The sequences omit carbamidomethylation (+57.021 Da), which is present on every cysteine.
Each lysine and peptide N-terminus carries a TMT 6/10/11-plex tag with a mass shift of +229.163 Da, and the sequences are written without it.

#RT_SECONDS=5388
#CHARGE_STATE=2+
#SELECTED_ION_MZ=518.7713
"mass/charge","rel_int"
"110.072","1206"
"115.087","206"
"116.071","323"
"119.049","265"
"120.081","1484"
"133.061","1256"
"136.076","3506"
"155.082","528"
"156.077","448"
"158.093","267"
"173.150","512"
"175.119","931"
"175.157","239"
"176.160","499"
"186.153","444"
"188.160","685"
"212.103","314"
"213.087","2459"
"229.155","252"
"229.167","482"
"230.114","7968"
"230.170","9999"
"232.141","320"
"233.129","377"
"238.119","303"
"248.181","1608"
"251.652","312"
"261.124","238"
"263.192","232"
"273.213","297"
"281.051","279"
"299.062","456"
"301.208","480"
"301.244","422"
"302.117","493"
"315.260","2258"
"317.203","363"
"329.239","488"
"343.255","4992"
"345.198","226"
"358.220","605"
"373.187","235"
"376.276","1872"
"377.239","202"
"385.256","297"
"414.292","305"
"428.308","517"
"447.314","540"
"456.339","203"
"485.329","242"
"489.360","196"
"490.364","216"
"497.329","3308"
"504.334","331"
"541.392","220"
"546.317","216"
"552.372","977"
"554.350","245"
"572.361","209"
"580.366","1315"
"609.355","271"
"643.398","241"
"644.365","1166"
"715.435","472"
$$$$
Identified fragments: 230.170 (whole tag) | 230.114 (y2) | 343.255 (b1) | 136.076 (immonium Y) | 497.329 (b3) | 213.087 (y2-NH3) | 315.260 (a1) | 580.366 (b4-CH4SO) | 133.061 (y1) | 644.365 (b4) | 155.082 (PG internal) | 302.117 (PGM[+15.9949] internal) | 233.129 (YP-CO internal) | 212.103 (y2-H2O) | 261.124 (YP internal)
Likeliest peptide: LPGM[+15.9949]YPN 0.98
Modified residues: oxidation on M4
Chemical formula: C44[13C]4H74N9[15N]O13S
Theoretical neutral mass: 1035.5262 Da
Precursor error: +1.8 ppm
Measured neutral mass: 1035.528 Da

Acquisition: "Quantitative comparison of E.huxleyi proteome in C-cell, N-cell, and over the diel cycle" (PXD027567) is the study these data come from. The origin of the sample is Emiliania huxleyi. The peptides result from digestion with trypsin. For these measurements the instrument was Q Exactive HF and fragmentation was done by HCD.